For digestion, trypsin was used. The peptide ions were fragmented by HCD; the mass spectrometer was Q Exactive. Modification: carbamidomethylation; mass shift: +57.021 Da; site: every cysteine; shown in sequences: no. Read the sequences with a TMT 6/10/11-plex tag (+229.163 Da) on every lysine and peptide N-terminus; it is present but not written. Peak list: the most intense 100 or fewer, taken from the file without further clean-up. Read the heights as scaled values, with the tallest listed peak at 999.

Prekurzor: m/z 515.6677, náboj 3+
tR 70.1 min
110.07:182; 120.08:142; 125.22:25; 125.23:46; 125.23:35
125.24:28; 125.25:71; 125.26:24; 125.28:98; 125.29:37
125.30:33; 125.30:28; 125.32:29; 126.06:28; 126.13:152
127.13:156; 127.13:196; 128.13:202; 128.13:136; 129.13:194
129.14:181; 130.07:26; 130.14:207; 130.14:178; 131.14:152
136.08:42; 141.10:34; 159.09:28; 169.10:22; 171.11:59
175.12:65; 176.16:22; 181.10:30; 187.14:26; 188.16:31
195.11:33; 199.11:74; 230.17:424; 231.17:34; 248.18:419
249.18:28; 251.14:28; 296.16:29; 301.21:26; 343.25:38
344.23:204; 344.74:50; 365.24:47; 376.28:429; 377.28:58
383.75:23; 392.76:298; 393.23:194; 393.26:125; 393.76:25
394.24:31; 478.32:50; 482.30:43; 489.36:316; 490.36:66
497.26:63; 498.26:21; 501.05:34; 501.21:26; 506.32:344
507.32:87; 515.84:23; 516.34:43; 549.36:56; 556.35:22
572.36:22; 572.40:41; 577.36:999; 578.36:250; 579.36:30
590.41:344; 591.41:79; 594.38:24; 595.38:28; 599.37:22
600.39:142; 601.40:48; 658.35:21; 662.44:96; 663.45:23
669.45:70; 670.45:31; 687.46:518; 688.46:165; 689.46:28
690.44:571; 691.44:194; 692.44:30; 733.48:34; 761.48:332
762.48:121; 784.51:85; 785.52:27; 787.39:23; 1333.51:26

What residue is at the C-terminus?
K (lysine).

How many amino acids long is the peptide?
Its length is 10 residues.

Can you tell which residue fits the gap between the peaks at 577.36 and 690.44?
A gap of 113.08 fits leucine or isoleucine (L/I), residue mass 113.08.

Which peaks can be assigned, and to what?
376.28 y1; 489.36 y2; 590.41 y3; 687.46 y4; 344.23 y4 2+; 784.51 y5; 392.76 y5 2+; 393.23 b1; 506.32 b2; 577.36 b3; 690.44 b4; 761.48 b5; 572.40 y3-H2O; 669.45 y4-H2O; 383.75 y5-H2O 2+; 365.24 a1; 478.32 a2; 549.36 a3; 662.44 a4; 733.48 a5; 141.10 int. AP-CO; 169.10 int. AP; 171.11 int. PT-CO; 181.10 int. PT-H2O; 195.11 int. PP; 199.11 int. PT; 296.16 int. PPT; 136.08 imm(Y); 230.17 whole tag; 126.13 reporter; 127.13 reporter; 127.13 reporter; 128.13 reporter; 128.13 reporter; 129.13 reporter; 129.14 reporter; 130.14 reporter; 130.14 reporter; 131.14 reporter; 231.17 whole tag isotope; 344.74 y4 2+ isotope; 377.28 y1 isotope; 393.26 y5 2+ isotope; 393.76 y5 2+ 2nd isotope; 394.24 b1 isotope; 490.36 y2 isotope; 507.32 b2 isotope; 578.36 b3 isotope; 579.36 b3 2nd isotope; 591.41 y3 isotope; 663.45 a4 isotope; 670.45 y4-H2O isotope; 688.46 y4 isotope; 689.46 y4 2nd isotope; 691.44 b4 isotope; 692.44 b4 2nd isotope; 762.48 b5 isotope; 785.52 y5 isotope

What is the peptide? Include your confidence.
YLAIAPPTIK
Estimated confidence: 0.99

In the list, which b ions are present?
b1, b2, b3, b4 and b5.

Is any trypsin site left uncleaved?
None.

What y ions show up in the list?
y1, y2, y3, y4 and y5.